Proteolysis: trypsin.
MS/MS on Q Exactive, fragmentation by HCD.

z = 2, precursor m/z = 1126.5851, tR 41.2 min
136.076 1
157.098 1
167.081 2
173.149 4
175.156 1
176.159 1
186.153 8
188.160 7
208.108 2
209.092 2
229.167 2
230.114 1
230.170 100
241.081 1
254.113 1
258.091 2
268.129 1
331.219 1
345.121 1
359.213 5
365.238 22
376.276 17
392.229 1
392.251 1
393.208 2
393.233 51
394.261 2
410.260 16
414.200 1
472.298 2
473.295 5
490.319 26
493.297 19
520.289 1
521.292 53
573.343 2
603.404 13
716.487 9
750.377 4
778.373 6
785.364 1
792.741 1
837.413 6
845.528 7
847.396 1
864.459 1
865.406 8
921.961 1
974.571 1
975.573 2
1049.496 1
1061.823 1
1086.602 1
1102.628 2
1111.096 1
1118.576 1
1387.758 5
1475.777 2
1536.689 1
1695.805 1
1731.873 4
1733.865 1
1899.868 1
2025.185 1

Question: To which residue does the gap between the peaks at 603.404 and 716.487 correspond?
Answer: With a residue mass of 113.084, leucine or isoleucine (L/I) matches the gap of 113.083.

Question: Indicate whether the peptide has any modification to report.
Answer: Yes, it is modified: a TMT 6/10/11-plex tag on the N-terminus, carbamidomethylation on C4 and a TMT 6/10/11-plex tag on K15.

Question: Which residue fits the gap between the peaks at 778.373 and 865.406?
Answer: That is a gap of 87.033, so it matches serine (S) (residue mass 87.032).

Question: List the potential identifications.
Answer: (tmt)-YQPC(cam)SPSTQEELINK(tmt) (0.99)

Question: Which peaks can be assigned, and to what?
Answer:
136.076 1 Imm-Y
157.098 1 unassigned
167.081 2 unassigned
173.149 4 unassigned
175.156 1 unassigned
176.159 1 unassigned
186.153 8 unassigned
188.160 7 unassigned
208.108 2 unassigned
209.092 2 unassigned
229.167 2 unassigned
230.114 1 internal TQ
230.170 100 whole tag
241.081 1 unassigned
254.113 1 unassigned
258.091 2 internal PC(cam)
268.129 1 unassigned
331.219 1 unassigned
345.121 1 internal PC(cam)S
359.213 5 unassigned
365.238 22 a1+
376.276 17 y1+
392.229 1 unassigned
392.251 1 unassigned
393.208 2 unassigned
393.233 51 b1+
394.261 2 unassigned
410.260 16 unassigned
414.200 1 internal PSTQ
472.298 2 unassigned
473.295 5 y2-NH3+
490.319 26 y2+
493.297 19 a2+
520.289 1 unassigned
521.292 53 b2+
573.343 2 unassigned
603.404 13 y3+
716.487 9 y4+
750.377 4 a4+
778.373 6 b4+
785.364 1 unassigned
792.741 1 unassigned
837.413 6 a5+
845.528 7 y5+
847.396 1 b5-H2O+
864.459 1 unassigned
865.406 8 b5+
921.961 1 y14-NH3++
974.571 1 y6+
975.573 2 y6+ isotope
1049.496 1 b7+
1061.823 1 unassigned
1086.602 1 unassigned
1102.628 2 y7+
1111.096 1 unassigned
1118.576 1 unassigned
1387.758 5 y10+
1475.777 2 unassigned
1536.689 1 b11+
1695.805 1 unassigned
1731.873 4 y13+
1733.865 1 unassigned
1899.868 1 unassigned
2025.185 1 unassigned

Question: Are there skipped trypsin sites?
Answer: None present.

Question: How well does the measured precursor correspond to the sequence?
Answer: The error is -0.2 ppm, given a calculated m/z of 1126.5853.

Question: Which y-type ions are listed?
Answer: y1, y2, y3, y4, y5, y6, y7, y10 and y13.